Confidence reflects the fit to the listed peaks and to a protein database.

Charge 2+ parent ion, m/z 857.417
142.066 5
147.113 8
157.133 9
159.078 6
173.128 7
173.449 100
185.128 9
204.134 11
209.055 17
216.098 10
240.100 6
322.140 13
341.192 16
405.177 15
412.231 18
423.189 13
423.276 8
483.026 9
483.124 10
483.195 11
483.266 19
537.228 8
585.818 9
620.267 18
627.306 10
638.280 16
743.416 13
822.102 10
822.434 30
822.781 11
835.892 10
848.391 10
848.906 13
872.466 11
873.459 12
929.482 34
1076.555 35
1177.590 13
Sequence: EGITNTFGEFLAAHGK, carrying a sodium ion in place of a proton (+21.982 Da) at an undetermined site
Confidence in the match: 90%
Next best: n/a
Source protein: 2,3-bisphosphoglycerate-independent phosphoglycerate mutase (gpmI, A0A3E2VEK9); Species: Enterocloster citroniae
Marked peaks: y(10) 1076.555; y(9) 929.482; y(5) 483.266; b(6)-H2O 620.267; y(4) 412.231; b(2) 209.055; b(6) 638.280; y(3) 341.192; b(4)-H2O 405.177; y(11) 1177.590; b(4) 423.189; b(3) 322.140; parent-NH3++ 848.906; y(7) 743.416; y(8) 872.466; y(2) 204.134; internal-TN 216.098; internal-LA 185.128; internal-LA-CO 157.133; y(1) 147.113; b(5) 537.228

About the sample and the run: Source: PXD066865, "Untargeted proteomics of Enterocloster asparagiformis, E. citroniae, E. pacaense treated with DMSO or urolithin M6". Experimental condition: material: cell lysate; treatment: vehicle (DMSO); time: 4 h. The peptides come from proteins digested with trypsin. Data acquired on Orbitrap Fusion.